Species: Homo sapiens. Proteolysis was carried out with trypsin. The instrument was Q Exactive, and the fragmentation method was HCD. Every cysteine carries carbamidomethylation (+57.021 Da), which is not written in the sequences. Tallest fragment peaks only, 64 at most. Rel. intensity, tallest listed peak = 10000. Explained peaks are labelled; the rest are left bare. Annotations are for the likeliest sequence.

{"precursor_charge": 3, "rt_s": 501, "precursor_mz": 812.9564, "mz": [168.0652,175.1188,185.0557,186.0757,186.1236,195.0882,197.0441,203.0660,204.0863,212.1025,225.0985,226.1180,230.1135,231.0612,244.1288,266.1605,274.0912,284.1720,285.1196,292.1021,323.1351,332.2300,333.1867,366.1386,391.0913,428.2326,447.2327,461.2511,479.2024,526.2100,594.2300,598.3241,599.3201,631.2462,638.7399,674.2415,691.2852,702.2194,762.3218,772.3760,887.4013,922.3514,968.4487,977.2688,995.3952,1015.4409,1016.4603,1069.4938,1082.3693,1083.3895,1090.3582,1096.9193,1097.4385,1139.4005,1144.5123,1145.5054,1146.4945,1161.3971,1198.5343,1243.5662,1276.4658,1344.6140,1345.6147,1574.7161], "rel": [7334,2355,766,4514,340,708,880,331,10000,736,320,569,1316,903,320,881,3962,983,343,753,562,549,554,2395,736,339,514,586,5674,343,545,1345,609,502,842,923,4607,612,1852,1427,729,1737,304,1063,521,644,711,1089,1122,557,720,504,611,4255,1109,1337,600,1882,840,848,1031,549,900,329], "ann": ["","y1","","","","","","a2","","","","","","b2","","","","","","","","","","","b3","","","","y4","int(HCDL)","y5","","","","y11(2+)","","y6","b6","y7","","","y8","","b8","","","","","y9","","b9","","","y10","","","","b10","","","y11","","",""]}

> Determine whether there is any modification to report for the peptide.
Negative.

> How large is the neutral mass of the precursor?
Evaluating 3 × (m/z − 1.00728) gives 2435.847 Da.

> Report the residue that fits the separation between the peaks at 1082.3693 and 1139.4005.
A residue mass of 57.0215, that of glycine (G), matches the observed gap of 57.0312.

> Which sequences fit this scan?
DDCSSHCDLAHGCCAPDGSCR
Est. probability: 99%

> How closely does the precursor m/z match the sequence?
The error is +2.8 ppm, given a calculated m/z of 812.9541.

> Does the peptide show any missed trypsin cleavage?
There are none.

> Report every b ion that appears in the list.
b2, b3, b6, b8, b9 and b10.